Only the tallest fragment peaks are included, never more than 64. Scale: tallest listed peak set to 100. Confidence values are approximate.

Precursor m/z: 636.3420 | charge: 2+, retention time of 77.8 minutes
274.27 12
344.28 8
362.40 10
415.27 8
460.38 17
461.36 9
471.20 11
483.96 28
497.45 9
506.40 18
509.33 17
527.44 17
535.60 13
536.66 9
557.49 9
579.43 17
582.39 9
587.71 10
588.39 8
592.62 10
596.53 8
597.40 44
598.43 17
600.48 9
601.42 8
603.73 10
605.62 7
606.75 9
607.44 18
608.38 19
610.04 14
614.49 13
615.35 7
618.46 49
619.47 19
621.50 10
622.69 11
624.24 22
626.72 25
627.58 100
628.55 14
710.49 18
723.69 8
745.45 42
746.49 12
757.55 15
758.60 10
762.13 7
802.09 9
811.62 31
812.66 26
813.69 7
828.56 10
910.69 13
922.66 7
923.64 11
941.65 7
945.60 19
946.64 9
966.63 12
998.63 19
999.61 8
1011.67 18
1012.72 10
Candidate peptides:
- PYTVTLHGEVR: almost certain
PTMs: none | Chemical formula: C57H90N16O17 | Theoretical neutral mass: 1270.6670 Da | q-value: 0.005 | From protein: Tenascin (TNC, P24821) | Species: Homo sapiens | Measured neutral mass: 1270.669 Da | Specificity: one end was not made by the enzyme | Order not shown by the fragments: P1-Y2, G8-E9, V10-R11
Peak assignments: 274.27: y_2 | 344.28: b_3-H2O | 362.40: b_3 | 460.38: y_4 | 461.36: b_4 | 506.40: y_9^2+ | 597.40: y_5 | 598.43: y_5 13C | 627.58: parent-H2O^2+ | 710.49: y_6 | 811.62: y_7 | 910.69: y_8 | 998.63: b_9 | 999.61: b_9 13C | 1011.67: y_9 | 1012.72: y_9 13C

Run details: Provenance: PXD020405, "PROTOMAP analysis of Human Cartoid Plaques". Biological source: Homo sapiens. Conditions of this sample: material: carotid atherosclerotic plaque tissue; clinical group: carotid atherosclerosis; method: SDS-PAGE in-gel tryptic digest, label-free LC-MS/MS; fraction: gel band 2. Cleaved with trypsin. How were the ions fragmented? By CID. Fragment masses are of low resolution, good to about 0.5 m/z.